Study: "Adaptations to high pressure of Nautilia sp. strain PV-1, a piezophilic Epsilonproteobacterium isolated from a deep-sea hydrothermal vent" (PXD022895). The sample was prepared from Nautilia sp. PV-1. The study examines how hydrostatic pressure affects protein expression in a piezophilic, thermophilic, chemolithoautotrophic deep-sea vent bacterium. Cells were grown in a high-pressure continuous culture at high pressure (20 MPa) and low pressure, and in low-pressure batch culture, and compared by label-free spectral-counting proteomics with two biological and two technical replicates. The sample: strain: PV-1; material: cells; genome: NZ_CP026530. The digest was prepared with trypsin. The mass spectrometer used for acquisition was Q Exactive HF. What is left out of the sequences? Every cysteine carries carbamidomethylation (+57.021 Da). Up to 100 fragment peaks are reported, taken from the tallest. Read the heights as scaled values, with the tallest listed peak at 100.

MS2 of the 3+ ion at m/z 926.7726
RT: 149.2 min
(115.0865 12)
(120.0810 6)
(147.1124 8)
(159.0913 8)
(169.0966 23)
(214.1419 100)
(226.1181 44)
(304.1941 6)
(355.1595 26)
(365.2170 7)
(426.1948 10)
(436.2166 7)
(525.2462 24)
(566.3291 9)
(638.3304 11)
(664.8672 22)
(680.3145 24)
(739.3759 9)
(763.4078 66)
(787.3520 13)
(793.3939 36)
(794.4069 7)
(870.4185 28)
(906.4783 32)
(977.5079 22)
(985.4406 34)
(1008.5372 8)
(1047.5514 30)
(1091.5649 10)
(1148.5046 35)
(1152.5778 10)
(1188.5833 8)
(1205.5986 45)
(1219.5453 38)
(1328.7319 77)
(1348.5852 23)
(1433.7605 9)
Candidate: DAGWIHLIANNPQEAYDMTLCAFK (confidence 99%)
Chemical formula: C124H184N32O37S2
Monoisotopic mass: 2777.2942 Da
Mass error: +0.7 ppm
Share of listed intensity explained: 57%
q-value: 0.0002
From protein: Pyruvate synthase subunit PorA (NAMH_0242, B9L7Q8)
Measured neutral mass: 2777.296 Da
Ions assigned:
y1 147.1124
y3 365.2170
y4 525.2462
y5 638.3304
y6 739.3759
y7 870.4185
y8 985.4406
y9 1148.5046
y10 1219.5453
y11 1348.5852
y13(2+) 787.3520
b6 680.3145
b7 793.3939
b8 906.4783
b9 977.5079
b10 1091.5649
b11 1205.5986
b11-NH3 1188.5833
int(PQ) 226.1181
int(PQE) 355.1595
int(PQEA) 426.1948
immonium F 120.0810
immonium W 159.0913